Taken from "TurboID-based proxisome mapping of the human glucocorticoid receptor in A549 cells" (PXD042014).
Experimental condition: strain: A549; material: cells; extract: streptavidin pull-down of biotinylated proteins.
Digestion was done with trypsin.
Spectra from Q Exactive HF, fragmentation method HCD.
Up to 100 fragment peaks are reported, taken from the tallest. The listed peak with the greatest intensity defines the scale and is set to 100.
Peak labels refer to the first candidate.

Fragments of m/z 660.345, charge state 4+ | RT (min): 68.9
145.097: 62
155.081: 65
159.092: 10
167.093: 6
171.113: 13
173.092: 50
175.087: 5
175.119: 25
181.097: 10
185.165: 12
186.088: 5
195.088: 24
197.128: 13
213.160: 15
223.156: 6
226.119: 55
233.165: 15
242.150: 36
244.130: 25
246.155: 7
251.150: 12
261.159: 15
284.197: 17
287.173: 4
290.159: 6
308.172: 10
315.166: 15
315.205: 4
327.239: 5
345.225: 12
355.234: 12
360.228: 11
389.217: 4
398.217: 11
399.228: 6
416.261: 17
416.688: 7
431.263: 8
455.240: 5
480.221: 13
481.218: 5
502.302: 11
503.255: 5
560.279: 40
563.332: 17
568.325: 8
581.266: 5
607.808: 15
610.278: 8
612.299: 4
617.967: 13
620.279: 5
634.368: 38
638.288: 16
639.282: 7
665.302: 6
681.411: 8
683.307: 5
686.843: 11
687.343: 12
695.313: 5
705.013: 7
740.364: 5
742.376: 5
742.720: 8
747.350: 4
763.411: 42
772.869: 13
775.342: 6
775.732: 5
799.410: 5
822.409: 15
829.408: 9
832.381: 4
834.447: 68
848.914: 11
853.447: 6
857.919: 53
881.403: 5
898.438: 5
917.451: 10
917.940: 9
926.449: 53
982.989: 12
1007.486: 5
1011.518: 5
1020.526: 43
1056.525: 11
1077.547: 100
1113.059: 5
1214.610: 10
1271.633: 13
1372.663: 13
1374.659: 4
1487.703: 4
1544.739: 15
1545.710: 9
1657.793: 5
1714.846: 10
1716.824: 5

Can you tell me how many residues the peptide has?
The peptide has 26 residues.

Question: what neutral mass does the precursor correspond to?
It is 2637.351 Da, since (m/z − 1.00728) × 4 gives that value.

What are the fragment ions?
- a2, 145.097
- b2-H2O, 155.081
- imm(W), 159.092
- HG-CO internal, 167.093
- AV internal, 171.113
- b2, 173.092
- y1, 175.119
- VI-CO internal, 185.165
- HG internal, 195.088
- VI internal, 213.160
- LH-CO internal, 223.156
- b3-H2O, 226.119
- IF-CO internal, 233.165
- AAV internal, 242.150
- b3, 244.130
- LH internal, 251.150
- IF internal, 261.159
- AVI internal, 284.197
- a4, 287.173
- LHG internal, 308.172
- b4, 315.166
- y3, 345.225
- AAVI internal, 355.234
- VIF internal, 360.228
- FAGI internal, 389.217
- FLH internal, 398.217
- y4, 416.261
- AVIF internal, 431.263
- FLHG internal, 455.240
- y5, 563.332
- y11++, 607.808
- y18+++, 617.967
- y6, 634.368
- y13++, 686.843
- y13++ isotope, 687.343
- y21+++, 742.376
- y7, 763.411
- y15++, 772.869
- y16++, 829.408
- y8, 834.447
- y17-H2O++, 848.914
- y17++, 857.919
- y18-H2O++, 917.451
- y18-NH3++, 917.940
- y18++, 926.449
- y19++, 982.989
- y9, 1020.526
- y20++, 1056.525
- y10, 1077.547
- y21++, 1113.059
- y11, 1214.610
- y12, 1271.633
- y13, 1372.663
- y14, 1487.703
- y15, 1544.739
- y16, 1657.793
- y17, 1714.846

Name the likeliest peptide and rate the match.
ATAAVIFLHGLGDTGHGWAEAFAGIR (0.99)